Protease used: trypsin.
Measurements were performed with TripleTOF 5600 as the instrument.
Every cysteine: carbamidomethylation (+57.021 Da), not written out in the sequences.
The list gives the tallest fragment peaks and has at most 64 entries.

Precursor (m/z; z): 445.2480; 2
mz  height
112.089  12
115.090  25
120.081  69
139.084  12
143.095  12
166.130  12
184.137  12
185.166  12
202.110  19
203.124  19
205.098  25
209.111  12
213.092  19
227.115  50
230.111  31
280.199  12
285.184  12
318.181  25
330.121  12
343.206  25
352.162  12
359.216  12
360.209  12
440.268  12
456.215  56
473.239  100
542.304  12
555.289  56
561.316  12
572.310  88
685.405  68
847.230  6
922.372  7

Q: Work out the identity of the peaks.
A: F immonium 120.081, b2 205.098, y2 230.111, b3 318.181, y6²⁺ 343.206, y4-NH3 456.215, y4 473.239, y5-NH3 555.289, y5 572.310, y6 685.405

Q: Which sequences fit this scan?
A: GFLVSRPN
How sure: 0.95

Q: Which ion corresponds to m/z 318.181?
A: The signal at m/z 318.181 corresponds to b3, namely the first 3 residues (GFL), charge 1+.

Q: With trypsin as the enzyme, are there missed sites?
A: No.